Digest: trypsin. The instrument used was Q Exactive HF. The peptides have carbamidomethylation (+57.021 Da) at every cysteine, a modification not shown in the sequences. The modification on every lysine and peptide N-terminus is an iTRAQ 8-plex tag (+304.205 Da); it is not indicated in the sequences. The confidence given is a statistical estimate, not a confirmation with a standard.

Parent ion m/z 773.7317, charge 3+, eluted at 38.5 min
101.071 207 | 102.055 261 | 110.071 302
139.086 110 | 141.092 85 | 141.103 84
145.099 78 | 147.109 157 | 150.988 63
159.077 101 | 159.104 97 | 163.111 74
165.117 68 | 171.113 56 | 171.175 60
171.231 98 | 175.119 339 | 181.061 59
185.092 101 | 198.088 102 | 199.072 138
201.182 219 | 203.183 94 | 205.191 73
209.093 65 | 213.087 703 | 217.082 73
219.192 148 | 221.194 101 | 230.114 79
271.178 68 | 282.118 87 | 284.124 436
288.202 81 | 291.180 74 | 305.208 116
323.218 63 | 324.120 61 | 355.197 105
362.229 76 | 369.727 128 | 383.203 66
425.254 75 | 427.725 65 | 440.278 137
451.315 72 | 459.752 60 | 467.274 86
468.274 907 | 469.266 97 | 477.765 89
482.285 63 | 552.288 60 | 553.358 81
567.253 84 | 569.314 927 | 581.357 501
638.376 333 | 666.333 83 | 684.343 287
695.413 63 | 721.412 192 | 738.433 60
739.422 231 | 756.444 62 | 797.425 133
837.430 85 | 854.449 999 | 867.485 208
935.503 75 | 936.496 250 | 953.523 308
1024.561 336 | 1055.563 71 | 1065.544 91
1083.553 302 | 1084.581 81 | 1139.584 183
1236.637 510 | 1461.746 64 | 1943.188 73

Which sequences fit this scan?
YLGTQSEPDAVGLDSGHIR
Posterior probability: 99%

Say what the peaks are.
y1 at 175.12, y2 at 288.20, y3 at 425.25, y4 at 482.29, y5 at 569.31, y6 at 684.34, y7 at 797.43, y8 at 854.45, y8++ at 427.73, y9 at 953.52, y10 at 1024.56, y11 at 1139.58, y12 at 1236.64, b1 at 468.27, b2 at 581.36, b3 at 638.38, b4 at 739.42, b5 at 867.49, b7 at 1083.55, y2-NH3 at 271.18, y5-NH3 at 552.29, y6-H2O at 666.33, y8-NH3 at 837.43, y9-H2O at 935.50, b4-H2O at 721.41, b6-H2O at 936.50, b7-H2O at 1065.54, a1 at 440.28, a2 at 553.36, a7 at 1055.56, int GT at 159.08, int LG at 171.11, int PD-CO at 185.09, int SE-H2O at 199.07, int PD at 213.09, int SE at 217.08, int TQ at 230.11, int SGH at 282.12, int PDA at 284.12, immonium Q at 101.07, immonium E at 102.06, immonium H at 110.07

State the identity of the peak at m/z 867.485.
That's b5 at m/z 867.485, in other words the first 5 residues (YLGTQ), charge 1+.

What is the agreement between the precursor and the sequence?
theoretical_mz=773.7343; error=-3.3 ppm.

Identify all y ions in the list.
y1, y2, y3, y4, y5, y6, y7, y8, y9, y10, y11 and y12.